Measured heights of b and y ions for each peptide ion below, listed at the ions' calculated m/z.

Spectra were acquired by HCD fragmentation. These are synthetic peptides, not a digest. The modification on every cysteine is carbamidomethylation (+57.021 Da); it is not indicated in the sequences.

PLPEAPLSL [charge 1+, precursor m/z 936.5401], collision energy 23
{211.1441, 3} b(2)
{219.1339, 1} y(2)
{308.1969, 1} b(3)
{429.2708, 28} y(4)
{437.2395, 5} b(4)
{500.3079, 12} y(5)
{508.2766, 71} b(5)
{605.3293, 4} b(6)
{629.3505, 1} y(6)
{718.4134, 14} b(7)
{726.4033, 100} y(7)
{805.4454, 19} b(8)
{839.4873, 3} y(8)

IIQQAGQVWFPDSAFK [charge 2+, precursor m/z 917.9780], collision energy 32
{147.1128, 7} y(1)
{227.1754, 14} b(2)
{294.1812, 14} y(2)
{355.2340, 17} b(3)
{365.2183, 6} y(3)
{452.2504, 22} y(4)
{483.2926, 7} b(4)
{554.3297, 9} b(5)
{567.2773, 5} y(5)
{611.3511, 2} b(6)
{664.3301, 100} y(6)
{739.4097, 4} b(7)
{811.3985, 39} y(7)
{838.4781, 5} b(8)
{997.4778, 33} y(8)
{1024.5575, 2} b(9)
{1096.5463, 13} y(9)
{1171.6259, 1} b(10)
{1224.6047, 3} y(10)
{1281.6262, 19} y(11)
{1352.6633, 13} y(12)
{1480.7219, 5} y(13)
{1608.7805, 1} y(14)

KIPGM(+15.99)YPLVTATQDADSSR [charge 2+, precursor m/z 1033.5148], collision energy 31
{175.1190, 4} y(1)
{242.1863, 2} b(2)
{349.1830, 11} y(3)
{464.2100, 2} y(4)
{535.2471, 12} y(5)
{650.2740, 2} y(6)
{680.8388, 7} y(13)++
{706.3593, 2} b(6)
{762.3704, 6} y(14)++
{778.3326, 3} y(7)
{879.3802, 8} y(8)
{912.9253, 100} y(17)++
{946.4589, 2} b(18)++
{950.4174, 12} y(9)
{969.4673, 15} y(18)++
{1051.4651, 33} y(10)
{1150.5334, 11} y(11)
{1263.6176, 6} y(12)
{1360.6703, 68} y(13)
{1416.7555, 2} b(13)
{1523.7336, 13} y(14)
{1531.7825, 2} b(14)
{1727.7905, 2} y(16)
{1824.8433, 3} y(17)

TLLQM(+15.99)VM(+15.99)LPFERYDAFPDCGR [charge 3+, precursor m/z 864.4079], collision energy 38
{175.1190, 23} y(1)
{215.1390, 51} b(2)
{232.1404, 6} y(2)
{328.2231, 7} b(3)
{392.1711, 100} y(3)
{604.2508, 24} y(5)
{628.7775, 9} y(10)++
{751.3192, 5} y(6)
{815.3594, 33} y(13)++
{822.3563, 37} y(7)
{871.9014, 12} y(14)++

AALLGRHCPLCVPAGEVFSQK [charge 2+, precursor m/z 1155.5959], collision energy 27
{275.1714, 14} y(2)
{362.2034, 20} y(3)
{509.2718, 35} y(4)
{582.3722, 15} b(6)
{608.3402, 25} y(5)
{719.4311, 10} b(7)
{758.8974, 9} b(14)++
{794.4043, 15} y(7)
{851.9294, 13} b(16)++
{879.4618, 47} b(8)
{901.4636, 11} b(17)++
{962.4942, 100} y(9)
{974.9979, 15} b(18)++
{1018.5139, 12} b(19)++
{1028.0167, 14} y(18)++
{1061.5626, 17} y(10)
{1089.5986, 19} b(10)
{1221.5933, 16} y(11)
{1249.6293, 10} b(11)
{1348.6976, 48} b(12)
{1431.7301, 29} y(13)
{1948.9884, 10} b(18)

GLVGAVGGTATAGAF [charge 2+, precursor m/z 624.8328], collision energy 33
{166.0863, 100} y(1)
{171.1128, 17} b(2)
{237.1234, 17} y(2)
{270.1812, 11} b(3)
{294.1448, 6} y(3)
{327.2027, 10} b(4)
{365.1819, 3} y(4)
{398.2398, 23} b(5)
{466.2296, 4} y(5)
{497.3082, 8} b(6)
{537.2667, 2} y(6)
{554.3297, 2} b(7)
{611.3511, 2} b(8)
{712.3988, 2} b(9)
{783.4359, 6} b(10)
{884.4836, 2} b(11)
{1012.5422, 5} b(13)
{1083.5793, 2} b(14)

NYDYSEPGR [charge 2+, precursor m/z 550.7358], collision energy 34
{175.1190, 10} y(1)
{232.1404, 2} y(2)
{278.1135, 28} b(2)
{329.1932, 84} y(3)
{354.6692, 1} y(6)++
{393.1405, 15} b(3)
{458.2358, 11} y(4)
{545.2678, 49} y(5)
{708.3311, 70} y(6)
{823.3581, 100} y(7)
{986.4214, 4} y(8)

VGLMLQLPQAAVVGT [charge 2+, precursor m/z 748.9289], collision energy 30
{120.0655, 24} y(1)
{157.0972, 29} b(2)
{177.0870, 30} y(2)
{270.1812, 66} b(3)
{276.1554, 33} y(3)
{375.2238, 8} y(4)
{401.2217, 35} b(4)
{446.2609, 2} y(5)
{514.3058, 35} b(5)
{517.2980, 4} y(6)
{642.3643, 70} b(6)
{742.4094, 42} y(8)
{755.4484, 100} b(7)
{852.5012, 5} b(8)
{855.4935, 6} y(9)
{980.5598, 26} b(9)
{1051.5969, 33} b(10)
{1122.6340, 78} b(11)
{1221.7024, 32} b(12)
{1320.7708, 1} b(13)